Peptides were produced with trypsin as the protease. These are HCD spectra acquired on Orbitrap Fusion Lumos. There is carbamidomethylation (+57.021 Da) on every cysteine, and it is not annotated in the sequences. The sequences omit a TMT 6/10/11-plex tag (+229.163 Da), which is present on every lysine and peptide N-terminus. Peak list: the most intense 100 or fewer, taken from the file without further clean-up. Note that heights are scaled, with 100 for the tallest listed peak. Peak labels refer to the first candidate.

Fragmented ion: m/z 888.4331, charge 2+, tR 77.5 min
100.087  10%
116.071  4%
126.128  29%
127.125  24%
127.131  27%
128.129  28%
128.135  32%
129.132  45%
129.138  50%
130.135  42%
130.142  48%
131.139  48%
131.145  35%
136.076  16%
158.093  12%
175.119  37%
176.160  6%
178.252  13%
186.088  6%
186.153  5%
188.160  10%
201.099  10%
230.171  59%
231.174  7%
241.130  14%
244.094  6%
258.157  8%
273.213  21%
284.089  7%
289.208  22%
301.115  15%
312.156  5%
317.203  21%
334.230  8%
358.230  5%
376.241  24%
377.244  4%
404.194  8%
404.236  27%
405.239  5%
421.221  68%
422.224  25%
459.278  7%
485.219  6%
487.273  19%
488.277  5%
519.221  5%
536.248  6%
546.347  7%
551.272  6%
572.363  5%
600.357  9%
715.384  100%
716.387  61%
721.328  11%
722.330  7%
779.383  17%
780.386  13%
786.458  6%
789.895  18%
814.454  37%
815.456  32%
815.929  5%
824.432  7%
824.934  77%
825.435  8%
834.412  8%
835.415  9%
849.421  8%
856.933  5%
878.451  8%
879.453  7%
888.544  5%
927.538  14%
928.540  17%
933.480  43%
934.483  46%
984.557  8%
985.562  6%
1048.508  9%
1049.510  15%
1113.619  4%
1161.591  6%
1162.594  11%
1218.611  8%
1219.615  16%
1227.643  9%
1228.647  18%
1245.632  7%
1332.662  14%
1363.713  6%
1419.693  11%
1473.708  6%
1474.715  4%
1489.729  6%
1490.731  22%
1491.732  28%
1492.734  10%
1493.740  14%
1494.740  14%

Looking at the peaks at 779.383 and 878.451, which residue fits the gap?
The residue matching the gap of 99.068 is valine (V), residue mass 99.068.

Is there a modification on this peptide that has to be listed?
Yes; oxidation on M3 and oxidation on M12.

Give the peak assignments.
  175.119 y1
  485.219 y3
  317.203 b1
  404.236 b2
  551.272 b3
  779.383 b5
  878.451 b6
  158.093 y1-NH3
  258.157 y2-CH4SO
  421.221 y3-CH4SO
  536.248 y4-CH4SO
  834.412 y7-CH4SO
  933.480 y8-CH4SO
  1048.508 y9-CH4SO
  1161.591 y10-CH4SO
  721.328 y12-H2O++
  487.273 b3-CH4SO
  600.357 b4-CH4SO
  715.384 b5-CH4SO
  814.454 b6-CH4SO
  927.538 b7-CH4SO
  984.557 b8-CH4SO
  1227.643 b10-CH4SO
  289.208 a1
  376.241 a2
  136.076 imm(Y)
  230.171 intact tag
  126.128 reporter ion
  127.125 reporter ion
  127.131 reporter ion
  128.129 reporter ion
  128.135 reporter ion
  129.132 reporter ion
  129.138 reporter ion
  130.135 reporter ion
  130.142 reporter ion
  131.139 reporter ion
  131.145 reporter ion
  231.174 intact tag 13C
  377.244 a2 13C
  405.239 b2 13C
  422.224 y3-CH4SO 13C
  488.277 b3-CH4SO 13C
  716.387 b5-CH4SO 13C
  780.386 b5 13C
  815.456 b6-CH4SO 13C
  879.453 b6 13C
  928.540 b7-CH4SO 13C
  934.483 y8-CH4SO 13C
  985.562 b8-CH4SO 13C

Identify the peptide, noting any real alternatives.
SSM[+15.9949]LDVIGQDYM[+15.9949]R (confident)

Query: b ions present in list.
b1, b2, b3, b5 and b6.

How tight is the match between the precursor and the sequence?
A theoretical m/z of 888.4289 puts the error at +4.7 ppm.